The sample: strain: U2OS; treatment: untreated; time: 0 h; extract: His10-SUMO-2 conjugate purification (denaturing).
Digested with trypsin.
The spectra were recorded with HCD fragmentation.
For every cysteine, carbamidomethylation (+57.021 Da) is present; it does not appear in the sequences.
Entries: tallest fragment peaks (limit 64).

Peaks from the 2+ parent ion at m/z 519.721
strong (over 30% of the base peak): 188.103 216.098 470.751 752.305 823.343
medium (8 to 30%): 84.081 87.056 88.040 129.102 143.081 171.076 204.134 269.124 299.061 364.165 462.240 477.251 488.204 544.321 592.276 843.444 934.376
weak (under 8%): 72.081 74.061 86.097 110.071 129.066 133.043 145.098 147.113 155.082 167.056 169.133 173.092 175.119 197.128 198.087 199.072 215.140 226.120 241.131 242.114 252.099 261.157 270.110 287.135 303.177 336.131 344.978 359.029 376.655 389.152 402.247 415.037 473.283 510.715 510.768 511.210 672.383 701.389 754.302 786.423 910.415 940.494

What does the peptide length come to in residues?
9 amino acid residues.

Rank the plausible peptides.
NTACDICGK
Estimated confidence: 99%

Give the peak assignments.
74.06 is immonium T, 84.08 is immonium K-NH3, 86.10 is immonium L/I, 87.06 is a_1, 88.04 is immonium D, 129.10 is y_1-H2O, 133.04 is immonium C(cam), 145.10 is internal TA-CO, 147.11 is y_1, 155.08 is internal TA-H2O, 173.09 is internal TA, 188.10 is a_2, 198.09 is b_2-H2O, 199.07 is b_2-NH3, 204.13 is y_2, 216.10 is b_2, 269.12 is b_3-H2O, 270.11 is b_3-NH3, 287.14 is b_3, 364.17 is y_3, 376.66 is y_6^2+, 389.15 is internal CDI, 477.25 is y_4, 510.72 is prec-H2O^2+, 511.21 is prec-NH3^2+, 592.28 is y_5, 752.31 is y_6, 823.34 is y_7

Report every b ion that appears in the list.
b2 and b3.